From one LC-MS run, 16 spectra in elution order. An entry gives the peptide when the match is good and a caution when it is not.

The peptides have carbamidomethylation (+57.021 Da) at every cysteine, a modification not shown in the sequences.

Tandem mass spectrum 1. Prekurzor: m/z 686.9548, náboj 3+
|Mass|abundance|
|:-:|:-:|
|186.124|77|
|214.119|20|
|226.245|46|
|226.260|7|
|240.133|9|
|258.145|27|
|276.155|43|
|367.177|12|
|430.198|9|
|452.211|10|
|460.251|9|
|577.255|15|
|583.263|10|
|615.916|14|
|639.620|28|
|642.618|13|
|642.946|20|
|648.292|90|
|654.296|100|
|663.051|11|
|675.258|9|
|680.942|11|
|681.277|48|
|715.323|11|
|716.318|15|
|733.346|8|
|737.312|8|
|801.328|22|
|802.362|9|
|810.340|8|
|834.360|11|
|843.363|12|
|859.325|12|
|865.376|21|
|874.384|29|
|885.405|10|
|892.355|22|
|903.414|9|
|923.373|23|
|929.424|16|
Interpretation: NVKEEDVDETS(ph)GERDEK
Match confidence: 90%
Other possibilities: NVKEEDVDET(ph)SGERDEK [10%]
The doubt is over which residue is modified.
Modifications: phosphorylation on S11
Elemental formula: C78H128N23O40P
Order not shown by the fragments: N1-V2, E4-D6, V7-D8, E9-S11, G12-D15, E16-K17
Labelled peaks under the best match: precursor-98^3 at 654.296, a(2) at 186.124, precursor-17^3 at 681.277, y(2) at 276.155, y(15)-98^2 at 874.384, y(2)-18 at 258.145, y(15)^2 at 923.373, b(15)^2 at 892.355, b(2) at 214.119, b(8) at 929.424, y(6)-17 at 716.318, y(15)^3 at 615.916, y(6)^2 at 367.177, b(15)-98^2 at 843.363, y(14)^2 at 859.325, b(6) at 715.323, y(8)-98^2 at 452.211, y(7)-98 at 802.362, y(8)-98 at 903.414, y(14)-98^2 at 810.340, y(6) at 733.346

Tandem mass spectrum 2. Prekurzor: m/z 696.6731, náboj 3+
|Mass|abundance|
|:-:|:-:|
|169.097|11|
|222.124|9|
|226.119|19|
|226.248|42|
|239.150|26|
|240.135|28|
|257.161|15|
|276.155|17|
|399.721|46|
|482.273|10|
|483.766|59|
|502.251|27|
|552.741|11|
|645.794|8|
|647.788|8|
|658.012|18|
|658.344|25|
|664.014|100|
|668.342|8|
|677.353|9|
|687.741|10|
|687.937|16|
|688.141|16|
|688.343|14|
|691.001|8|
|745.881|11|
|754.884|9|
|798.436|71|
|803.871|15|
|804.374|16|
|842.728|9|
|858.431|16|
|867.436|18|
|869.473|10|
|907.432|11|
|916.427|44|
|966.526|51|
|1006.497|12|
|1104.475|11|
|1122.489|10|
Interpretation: KQPQPTS(ph)SSTPAPAKPEEK
Match confidence: 25%
Other possibilities: KQPQPTSS(ph)STPAPAKPEEK [25%]; KQPQPTSSS(ph)TPAPAKPEEK [15%]; KQPQPT(ph)SSSTPAPAKPEEK [10%]
The doubt is over which residue is modified.
Labelled peaks under the best match: precursor-98^3 at 664.014, y(7) at 798.436, y(9)^2 at 483.766, y(9) at 966.526, y(7)^2 at 399.721, y(17)^2 at 916.427, b(2)-17 at 240.135, y(4) at 502.251, b(2)-18 at 239.150, internal QP at 226.119, y(17)-98^2 at 867.436, y(2) at 276.155, y(15)^2 iso1 at 804.374, b(2) at 257.161, y(15)^2 at 803.871, b(10)-18^2 at 552.741, b(3)-17^2 at 169.097, b(10)-18 at 1104.475, b(4) at 482.273, b(10) at 1122.489, y(8) at 869.473, y(15)-98^2 at 754.884, b(12)^2 at 645.794, precursor-17^3 at 691.001

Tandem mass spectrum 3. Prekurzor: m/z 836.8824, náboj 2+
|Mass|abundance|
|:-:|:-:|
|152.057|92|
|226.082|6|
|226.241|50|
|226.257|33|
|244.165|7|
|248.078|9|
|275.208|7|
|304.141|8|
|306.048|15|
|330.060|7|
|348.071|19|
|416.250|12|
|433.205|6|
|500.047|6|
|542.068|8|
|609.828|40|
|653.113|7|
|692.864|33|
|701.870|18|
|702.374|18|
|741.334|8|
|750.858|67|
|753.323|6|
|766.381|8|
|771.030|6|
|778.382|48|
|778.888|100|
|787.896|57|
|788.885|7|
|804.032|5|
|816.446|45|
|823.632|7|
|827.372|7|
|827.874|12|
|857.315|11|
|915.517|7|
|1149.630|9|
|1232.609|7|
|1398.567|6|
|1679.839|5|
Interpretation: GDPSS(ph)PHVPEESVKK
Match confidence: 90%
Modifications: phosphorylation on S5
Elemental formula: C68H110N19O28P
Order not shown by the fragments: G1-D2, P3-S5, P6-H7, P9-V13
Labelled peaks: y(13)^2 at 750.858, precursor-98^2 at 787.896, y(7) at 816.446, y(11)-98^2 at 609.828, y(6)-17 at 702.374, y(13)-98^2 at 701.870, precursor-18^2 at 827.874, b(8) at 857.315, y(10) at 1149.630, y(2) at 275.208, y(8) at 915.517, b(13) at 1398.567

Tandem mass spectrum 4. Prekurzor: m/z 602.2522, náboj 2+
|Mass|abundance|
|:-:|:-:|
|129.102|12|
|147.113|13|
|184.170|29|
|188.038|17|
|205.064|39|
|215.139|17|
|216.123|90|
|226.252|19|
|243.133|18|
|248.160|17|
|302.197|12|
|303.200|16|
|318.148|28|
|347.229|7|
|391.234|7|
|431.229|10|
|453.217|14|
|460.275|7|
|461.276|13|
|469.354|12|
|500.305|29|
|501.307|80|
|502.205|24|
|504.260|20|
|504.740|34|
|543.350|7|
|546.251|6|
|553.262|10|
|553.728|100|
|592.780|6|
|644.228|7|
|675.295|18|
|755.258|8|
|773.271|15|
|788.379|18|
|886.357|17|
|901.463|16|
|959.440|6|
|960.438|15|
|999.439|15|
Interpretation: GM(ox)LIEDAGSS(ph)K
Match confidence: 55%
Other possibilities: GM(ox)LIEDAGS(ph)SK [40%]
The doubt is over which residue is modified.
Species: Arabidopsis thaliana
Labelled peaks under the best match: b(2) at 205.064, b(3) at 318.148, b(6) at 675.295, y(8)-98 at 788.379, y(8) at 886.357, y(9)-98 at 901.463, y(7) at 773.271, y(9) at 999.439, y(1) at 147.113, y(1)-18 at 129.102, b(4) at 431.229, precursor-98^2 at 553.262, y(7)-18 at 755.258, y(6) at 644.228, y(6)-98 at 546.251

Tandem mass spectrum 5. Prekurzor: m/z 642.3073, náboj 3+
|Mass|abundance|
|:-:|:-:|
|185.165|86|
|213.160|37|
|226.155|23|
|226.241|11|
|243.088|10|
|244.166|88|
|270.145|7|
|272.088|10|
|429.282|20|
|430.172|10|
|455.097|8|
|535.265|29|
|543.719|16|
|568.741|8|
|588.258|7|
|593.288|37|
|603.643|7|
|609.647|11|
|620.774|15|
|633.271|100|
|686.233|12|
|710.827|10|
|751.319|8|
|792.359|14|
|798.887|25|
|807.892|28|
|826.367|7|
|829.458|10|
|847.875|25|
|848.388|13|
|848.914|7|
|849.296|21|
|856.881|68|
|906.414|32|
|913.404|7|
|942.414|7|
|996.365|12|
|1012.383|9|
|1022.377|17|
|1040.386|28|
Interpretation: IVEYHIQESETS(ph)PGKK
Match confidence: 75%
Other possibilities: IVEYHIQESET(ph)SPGKK [10%]
The doubt is over which residue is modified.
Species: Arabidopsis thaliana
Labelled peaks under the best match: a(2) at 185.165, y(14)^2 at 856.881, b(2) at 213.160, y(15)^2 at 906.414, y(14)-98^2 at 807.892, y(14)-18^2 at 847.875, y(4) at 429.282, y(13)^2 at 792.359, precursor-98^3 at 609.647, y(12)^2 at 710.827, internal EYH at 430.172, y(7) at 826.367, y(8) at 913.404

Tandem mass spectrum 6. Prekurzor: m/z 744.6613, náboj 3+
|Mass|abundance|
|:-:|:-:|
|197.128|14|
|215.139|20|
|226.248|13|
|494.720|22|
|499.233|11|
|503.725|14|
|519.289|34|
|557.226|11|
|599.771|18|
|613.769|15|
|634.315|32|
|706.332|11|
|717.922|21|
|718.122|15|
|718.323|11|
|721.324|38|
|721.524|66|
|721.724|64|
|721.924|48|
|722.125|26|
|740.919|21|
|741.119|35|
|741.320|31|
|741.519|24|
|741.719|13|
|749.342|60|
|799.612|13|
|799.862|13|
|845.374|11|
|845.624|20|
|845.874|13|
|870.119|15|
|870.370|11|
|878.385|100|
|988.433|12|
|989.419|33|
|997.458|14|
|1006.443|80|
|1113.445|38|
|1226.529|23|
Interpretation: LKTES(ph)SSADNIQEDDGSSLR
Match confidence: 25%
Other possibilities: LKTESSS(ph)ADNIQEDDGSSLR [25%]; LKTESS(ph)SADNIQEDDGSSLR [25%]; LKT(ph)ESSSADNIQEDDGSSLR [15%]
The doubt is over which residue is modified.
Labelled peaks under the best match: y(8) at 878.385, y(9) at 1006.443, y(7) at 749.342, b(10) at 1113.445, y(5) at 519.289, y(9)-17 at 989.419, y(6) at 634.315, b(11) at 1226.529, y(9)-18^2 at 494.720, b(11)^2 at 613.769, y(9)^2 at 503.725, y(9)-18 at 988.433, b(10)^2 at 557.226

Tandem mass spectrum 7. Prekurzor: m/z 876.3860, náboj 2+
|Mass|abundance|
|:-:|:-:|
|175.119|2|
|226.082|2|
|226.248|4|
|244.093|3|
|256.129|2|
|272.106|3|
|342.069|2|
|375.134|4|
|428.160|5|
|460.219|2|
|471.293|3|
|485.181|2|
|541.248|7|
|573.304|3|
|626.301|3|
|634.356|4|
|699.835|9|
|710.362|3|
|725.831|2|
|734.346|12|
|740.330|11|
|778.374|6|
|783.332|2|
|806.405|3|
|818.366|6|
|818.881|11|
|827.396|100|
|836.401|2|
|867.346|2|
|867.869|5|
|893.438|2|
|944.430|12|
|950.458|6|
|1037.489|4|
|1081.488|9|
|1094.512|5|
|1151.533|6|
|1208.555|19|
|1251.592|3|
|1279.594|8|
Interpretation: SVS(ph)FGIHGNNNNNAAR
Match confidence: 90%
Modifications: phosphorylation on S3
Elemental formula: C68H107N26O27P
Order not shown by the fragments: S1-V2, G5-I6, G8-A15
Labelled peaks: precursor-98^2 at 827.396, y(14)-98^2 at 734.346, y(9) at 944.430, y(10) at 1081.488, y(13)^2 at 699.835, y(10)^2 at 541.248, precursor-17^2 at 867.869, b(7)-98 at 710.362, y(12)^2 at 626.301, b(6)-98 at 573.304, y(12) at 1251.592, y(1) at 175.119, internal S(ph)FGI at 485.181, b(5)-98 at 460.219, y(14)^2 at 783.332, b(3)-98 at 256.129

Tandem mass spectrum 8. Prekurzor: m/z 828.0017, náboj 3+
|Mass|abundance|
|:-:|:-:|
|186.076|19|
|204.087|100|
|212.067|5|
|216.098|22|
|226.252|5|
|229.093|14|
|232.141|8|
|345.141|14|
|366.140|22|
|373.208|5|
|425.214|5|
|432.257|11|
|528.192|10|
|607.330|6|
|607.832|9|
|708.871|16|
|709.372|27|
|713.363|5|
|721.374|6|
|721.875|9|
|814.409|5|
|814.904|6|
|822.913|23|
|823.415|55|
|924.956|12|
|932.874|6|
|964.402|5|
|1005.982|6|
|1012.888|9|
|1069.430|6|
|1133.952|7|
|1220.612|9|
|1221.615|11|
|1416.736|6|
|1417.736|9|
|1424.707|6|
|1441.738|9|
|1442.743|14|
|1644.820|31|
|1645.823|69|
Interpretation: SQELCFNSEESPNDHS(ph)PAPEK
Match confidence: 65%
Other possibilities: SQELCFNSEES(ph)PNDHSPAPEK [25%]
The doubt is over which residue is modified.
Labelled peaks under the best match: b(2) at 216.098, b(3) at 345.141, y(17)^2 at 1012.888, y(19)^2 at 1133.952, y(16)^2 at 932.874, y(18)^2 at 1069.430, y(3) at 373.208

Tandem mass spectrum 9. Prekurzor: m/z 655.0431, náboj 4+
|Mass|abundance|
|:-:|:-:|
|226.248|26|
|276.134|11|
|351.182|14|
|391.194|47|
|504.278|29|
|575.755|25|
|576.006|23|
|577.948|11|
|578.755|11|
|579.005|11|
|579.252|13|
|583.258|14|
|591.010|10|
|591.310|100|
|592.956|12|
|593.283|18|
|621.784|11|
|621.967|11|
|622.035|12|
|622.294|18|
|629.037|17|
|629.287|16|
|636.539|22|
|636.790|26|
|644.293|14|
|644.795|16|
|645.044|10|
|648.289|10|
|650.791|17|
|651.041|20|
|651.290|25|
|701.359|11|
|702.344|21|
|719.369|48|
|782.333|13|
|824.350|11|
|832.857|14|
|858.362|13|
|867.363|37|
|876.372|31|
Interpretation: DKNVYEIHQM(ox)CETSFQSISER
Match confidence: 90%
Modifications: oxidation on M10
Elemental formula: C109H169N31O40S2
Order not shown by the fragments: D1-E12, S19-R21
Labelled peaks: y(5) at 591.310, y(6) at 719.369, y(3) at 391.194, b(14)-18^2 at 867.363, b(14)^2 at 876.372, y(4) at 504.278, precursor-17^4 iso2 at 651.290, y(6)-17 at 702.344, precursor-17^4 iso1 at 651.041, precursor-17^4 at 650.791, b(10)-17^2 at 629.287, b(13)^2 at 832.857, y(6)-18^2 at 351.182, b(12)^2 at 782.333, b(13)-17^2 at 824.350, internal FQ at 276.134, y(6)-18 at 701.359

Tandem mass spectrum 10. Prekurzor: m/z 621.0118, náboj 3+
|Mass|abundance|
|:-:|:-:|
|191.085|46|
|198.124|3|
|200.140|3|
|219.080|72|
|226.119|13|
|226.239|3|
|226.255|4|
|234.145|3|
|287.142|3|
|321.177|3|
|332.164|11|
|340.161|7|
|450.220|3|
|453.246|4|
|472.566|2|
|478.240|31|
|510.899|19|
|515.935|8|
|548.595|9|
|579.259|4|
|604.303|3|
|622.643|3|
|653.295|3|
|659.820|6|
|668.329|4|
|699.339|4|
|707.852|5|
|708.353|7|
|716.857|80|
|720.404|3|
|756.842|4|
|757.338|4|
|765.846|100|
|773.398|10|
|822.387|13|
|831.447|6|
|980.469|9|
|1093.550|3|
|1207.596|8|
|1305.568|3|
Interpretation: AKDELAGSIQKGVEFIR
Match confidence: 60%
Labelled peaks: y(15)^2 at 831.447, b(7)-17 at 668.329, y(6) at 720.404, b(2) at 200.140

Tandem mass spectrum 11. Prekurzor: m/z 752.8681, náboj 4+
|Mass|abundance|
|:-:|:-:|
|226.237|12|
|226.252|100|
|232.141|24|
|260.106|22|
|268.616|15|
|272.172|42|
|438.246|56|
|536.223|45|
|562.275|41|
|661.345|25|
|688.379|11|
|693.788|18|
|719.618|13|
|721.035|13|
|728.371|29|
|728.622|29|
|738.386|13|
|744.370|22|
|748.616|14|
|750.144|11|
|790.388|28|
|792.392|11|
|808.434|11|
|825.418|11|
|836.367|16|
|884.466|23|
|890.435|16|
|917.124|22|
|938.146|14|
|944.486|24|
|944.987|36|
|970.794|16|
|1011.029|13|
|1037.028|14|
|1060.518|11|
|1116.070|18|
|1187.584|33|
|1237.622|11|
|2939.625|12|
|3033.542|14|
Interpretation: VCFFAHKPEELRPLYPSTGSGVPS(ph)PR
Match confidence: 90%
Modifications: phosphorylation on S24
Elemental formula: C133H203N36O40PS
Order not shown by the fragments: V1-C2, F3-K7, P8-Y15, P16-T18, G19-G21, P23-S24, P25-R26
Labelled peaks: y(4)-98 at 438.246, y(4) at 536.223, y(2) at 272.172, b(15)^2 iso1 at 944.987, b(21)^2 at 1187.584, precursor-98^4 at 728.371, precursor-98^4 iso1 at 728.622, b(15)^2 at 944.486, b(2) at 260.106, y(24)^3 at 917.124, y(8) at 836.367, b(7) at 890.435, y(4)^2 at 268.616, precursor-17^4 at 748.616, y(19)-98^2 at 1011.029, y(8)-98 at 738.386

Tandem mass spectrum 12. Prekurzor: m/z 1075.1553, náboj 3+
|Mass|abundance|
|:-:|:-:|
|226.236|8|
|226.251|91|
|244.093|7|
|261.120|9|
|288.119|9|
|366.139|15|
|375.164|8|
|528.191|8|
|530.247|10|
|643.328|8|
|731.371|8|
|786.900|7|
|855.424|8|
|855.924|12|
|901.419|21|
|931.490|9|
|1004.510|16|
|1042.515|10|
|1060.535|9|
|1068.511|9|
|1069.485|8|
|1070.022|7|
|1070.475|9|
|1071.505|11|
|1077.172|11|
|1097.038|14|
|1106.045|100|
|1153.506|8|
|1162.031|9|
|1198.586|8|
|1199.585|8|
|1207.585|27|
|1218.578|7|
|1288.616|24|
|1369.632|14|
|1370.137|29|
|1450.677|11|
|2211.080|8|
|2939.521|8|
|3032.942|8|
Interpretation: EISEALEEPTVECDTTTEEESIDKLNNQ
Match confidence: 90%
Modifications: only the fixed ones
Elemental formula: C131H211N33O59S
Order not shown by the fragments: E1-A5, P9-V11, E12-E19, S21-I22, D23-L25, N27-Q28
Labelled peaks: b(8) at 901.419, y(9)-18 at 1042.515, b(5) at 530.247, y(20)^2 at 1162.031, y(2) at 261.120, internal SEA at 288.119, y(9) at 1060.535, y(8) at 931.490, y(6) at 731.371, b(6) at 643.328, y(3) at 375.164, b(11) iso1 at 1199.585, y(20)-17^2 at 1153.506, b(11) at 1198.586, precursor-17^3 at 1069.485, y(2)-17 at 244.093

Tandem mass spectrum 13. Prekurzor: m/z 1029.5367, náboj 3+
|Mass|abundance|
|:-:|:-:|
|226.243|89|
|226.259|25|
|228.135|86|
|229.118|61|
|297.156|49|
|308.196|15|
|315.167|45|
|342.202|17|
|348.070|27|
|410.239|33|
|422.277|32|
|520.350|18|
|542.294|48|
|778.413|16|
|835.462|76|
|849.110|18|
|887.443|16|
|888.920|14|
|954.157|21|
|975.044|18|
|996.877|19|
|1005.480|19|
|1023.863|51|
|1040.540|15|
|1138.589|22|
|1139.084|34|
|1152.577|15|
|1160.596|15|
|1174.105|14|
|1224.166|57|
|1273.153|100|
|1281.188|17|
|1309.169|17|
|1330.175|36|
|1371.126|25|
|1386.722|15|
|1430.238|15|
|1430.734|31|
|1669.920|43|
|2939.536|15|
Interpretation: NLSLNPTASAAPVT(ph)PPKKDDKPEDILFK
Match confidence: 90%
Modifications: phosphorylation on T14
Elemental formula: C135H221N34O46P
Order not shown by the fragments: N1-L2, P6-T7, S9-A11, P12-T14, P15-D24, I25-K28
Labelled peaks: y(23)^2 at 1273.153, b(2) at 228.135, y(14)^2 at 835.462, internal DI at 229.118, y(23)-98^2 at 1224.166, precursor-17^3 at 1023.863, b(3)-18 at 297.156, b(5) at 542.294, b(3) at 315.167, y(14) at 1669.920, y(24)^2 at 1330.175, y(20)^2 iso1 at 1139.084, b(4)-18 at 410.239, y(26)^2 iso1 at 1430.734, y(20)^2 at 1138.589, precursor-98^3 at 996.877, y(4) at 520.350, y(17)-98^2 at 975.044, internal DIL at 342.202, y(24)-98^2 at 1281.188, b(11) at 1040.540, y(26)^2 at 1430.238, y(25)^2 at 1386.722, y(21)^2 at 1174.105

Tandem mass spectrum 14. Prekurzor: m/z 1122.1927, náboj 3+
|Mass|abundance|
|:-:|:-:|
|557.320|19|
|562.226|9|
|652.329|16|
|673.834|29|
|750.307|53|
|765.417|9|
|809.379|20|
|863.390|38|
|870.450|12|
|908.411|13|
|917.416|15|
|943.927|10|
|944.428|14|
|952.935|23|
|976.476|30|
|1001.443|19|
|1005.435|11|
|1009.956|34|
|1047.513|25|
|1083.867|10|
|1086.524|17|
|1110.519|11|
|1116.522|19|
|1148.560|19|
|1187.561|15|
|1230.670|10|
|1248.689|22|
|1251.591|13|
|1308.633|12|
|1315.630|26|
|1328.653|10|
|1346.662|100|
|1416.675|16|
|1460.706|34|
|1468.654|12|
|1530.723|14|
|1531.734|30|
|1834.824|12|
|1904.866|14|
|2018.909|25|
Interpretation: IWTRPSESETQTNSSEANPTTALLSTS(ph)FTK
Match confidence: 65%
Other possibilities: IWTRPSESETQTNSSEANPTTALLSTSFT(ph)K [30%]
The doubt is over which residue is modified.
Labelled peaks under the best match: y(12) at 1346.662, y(6) at 750.307, y(7) at 863.390, b(18)^2 at 1009.956, y(13) at 1460.706, y(14) at 1531.734, y(8) at 976.476, y(12)^2 at 673.834, b(11) at 1315.630, y(9) at 1047.513, b(18) at 2018.909, b(17)^2 at 952.935, y(12)-98 at 1248.689, b(14)^2 at 809.379, y(10) at 1148.560, b(4) at 557.320, b(18)-17^2 at 1001.443, precursor-17^3 at 1116.522, b(9) at 1086.524, b(12) at 1416.675, y(6)-98 at 652.329, b(16)^2 at 917.416, b(10) at 1187.561, b(17)-17^2 at 944.428, b(17) at 1904.866, b(13) at 1530.723, b(16)-18^2 at 908.411, b(23)^2 at 1251.591, b(7) at 870.450, b(17)-18^2 at 943.927, y(12)-18 at 1328.653, y(7)-98 at 765.417, y(4) at 562.226

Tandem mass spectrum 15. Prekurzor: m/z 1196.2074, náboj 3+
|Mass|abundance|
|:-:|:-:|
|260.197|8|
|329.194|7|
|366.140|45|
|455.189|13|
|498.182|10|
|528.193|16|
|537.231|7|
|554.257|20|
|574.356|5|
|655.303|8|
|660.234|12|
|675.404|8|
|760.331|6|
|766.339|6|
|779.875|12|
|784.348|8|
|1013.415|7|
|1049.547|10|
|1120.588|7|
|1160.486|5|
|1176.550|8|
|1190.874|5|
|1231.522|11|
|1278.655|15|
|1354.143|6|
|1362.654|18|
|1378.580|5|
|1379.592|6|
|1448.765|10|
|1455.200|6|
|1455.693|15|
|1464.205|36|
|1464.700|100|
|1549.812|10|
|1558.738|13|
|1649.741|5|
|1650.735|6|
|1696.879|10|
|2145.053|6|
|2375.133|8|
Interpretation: YRPASSYNS(ph)PFFTTNSGAPVWNNNSSMTVGPR
Match confidence: 35%
Other possibilities: YRPAS(ph)SYNSPFFTTNSGAPVWNNNSSMTVGPR [5%]; YRPASS(ph)YNSPFFTTNSGAPVWNNNSSMTVGPR [5%]
The doubt is over which residue is modified.
Labelled peaks under the best match: y(14) at 1558.738, y(14)^2 at 779.875, y(11) at 1176.550, y(3) at 329.194

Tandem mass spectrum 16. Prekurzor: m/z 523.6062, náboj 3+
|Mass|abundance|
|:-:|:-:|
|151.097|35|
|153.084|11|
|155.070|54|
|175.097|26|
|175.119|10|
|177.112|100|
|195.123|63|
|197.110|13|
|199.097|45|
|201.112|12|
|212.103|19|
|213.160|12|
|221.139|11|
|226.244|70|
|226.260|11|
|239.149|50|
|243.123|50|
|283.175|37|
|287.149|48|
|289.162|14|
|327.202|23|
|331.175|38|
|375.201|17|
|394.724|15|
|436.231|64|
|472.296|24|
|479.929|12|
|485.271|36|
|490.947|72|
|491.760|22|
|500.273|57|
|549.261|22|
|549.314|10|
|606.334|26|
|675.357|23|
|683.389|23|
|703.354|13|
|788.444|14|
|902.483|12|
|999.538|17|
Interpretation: KVLMPNLS(ph)GIFNR
Match confidence: 99%
Modifications: phosphorylation on S8
Elemental formula: C67H114N19O20PS
Order not shown by the fragments: K1-M4, P5-N6, L7-S8
Labelled peaks: precursor-98^3 at 490.947, y(3) at 436.231, y(9)-98^2 at 500.273, y(5) at 606.334, b(4) at 472.296, b(6) at 683.389, y(6)-98 at 675.357, y(9)^2 at 549.261, internal IFN at 375.201, y(9)-98 at 999.538, y(7)-98^2 at 394.724, y(2) at 289.162, y(7)-98 at 788.444, y(8)-98 at 902.483, y(4) at 549.314, y(1) at 175.119

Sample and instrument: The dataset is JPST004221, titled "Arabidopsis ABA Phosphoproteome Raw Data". Organism: Arabidopsis thaliana. Sample conditions: strain: Col-0; genotype: wild type; material: shoot; treatment: abscisic acid (ABA); dose: 50 µM; time: 90 min; extract: phosphopeptide enrichment (HAMMOC). Peptides were generated by digestion with trypsin. Which instrument and fragmentation? Q Exactive and HCD.